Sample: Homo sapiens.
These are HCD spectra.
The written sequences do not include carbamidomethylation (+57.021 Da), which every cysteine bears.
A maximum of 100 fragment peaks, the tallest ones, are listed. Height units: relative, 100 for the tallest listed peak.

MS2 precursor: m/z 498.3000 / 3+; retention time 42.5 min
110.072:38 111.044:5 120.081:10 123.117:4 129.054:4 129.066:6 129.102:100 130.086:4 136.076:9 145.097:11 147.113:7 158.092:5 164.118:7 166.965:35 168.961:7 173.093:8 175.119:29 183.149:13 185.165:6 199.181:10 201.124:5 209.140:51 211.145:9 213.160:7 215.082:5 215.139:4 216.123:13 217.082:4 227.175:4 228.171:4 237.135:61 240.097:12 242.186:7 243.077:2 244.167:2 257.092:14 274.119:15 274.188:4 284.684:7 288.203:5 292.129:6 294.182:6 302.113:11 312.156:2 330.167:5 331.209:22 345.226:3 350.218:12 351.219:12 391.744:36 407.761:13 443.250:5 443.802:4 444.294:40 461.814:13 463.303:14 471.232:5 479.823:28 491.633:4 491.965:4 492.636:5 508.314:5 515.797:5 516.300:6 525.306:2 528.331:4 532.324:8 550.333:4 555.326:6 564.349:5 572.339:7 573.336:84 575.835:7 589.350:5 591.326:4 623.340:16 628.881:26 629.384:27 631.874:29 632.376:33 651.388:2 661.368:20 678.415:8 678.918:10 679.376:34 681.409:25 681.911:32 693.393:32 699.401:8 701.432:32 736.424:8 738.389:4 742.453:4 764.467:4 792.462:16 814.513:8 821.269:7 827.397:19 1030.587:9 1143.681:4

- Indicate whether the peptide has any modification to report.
  Nope.

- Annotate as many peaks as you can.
  - 110.07: imm(H)
- 209.14: a2
- 237.14: b2
- 312.16: internal LSE-H2O
- 330.17: internal LSE
- 350.22: b3
- 351.22: y7²⁺
- 407.76: y8²⁺
- 443.25: internal ILSE
- 463.30: b4
- 515.80: y10²⁺
- 516.30: b9-H2O²⁺
- 525.31: b9²⁺
- 532.32: b5-H2O
- 550.33: b5
- 555.33: y6-H2O
- 572.34: y11²⁺
- 573.34: y6
- 628.88: y12²⁺
- 629.38: y12²⁺ isotope
- 651.39: a6
- 661.37: b6-H2O
- 678.42: y13²⁺
- 678.92: y13²⁺ isotope
- 679.38: b6
- 681.41: b13²⁺
- 681.91: b13²⁺ isotope
- 701.43: y7
- 764.47: a7
- 792.46: b7
- 814.51: y8
- 1030.59: y10
- 1143.68: y11

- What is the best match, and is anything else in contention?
  * HVILSEIKEAVAAL - 0.90

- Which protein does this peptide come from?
  Ribosome quality control complex subunit TCF25 (TCF25, Q9BQ70), residues 558 to 571.

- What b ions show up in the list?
  b2, b3, b4, b5, b6, b7, b9 and b13.

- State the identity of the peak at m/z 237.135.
  The peak at m/z 237.135 is b2: the first 2 residues (HV), charge 1+.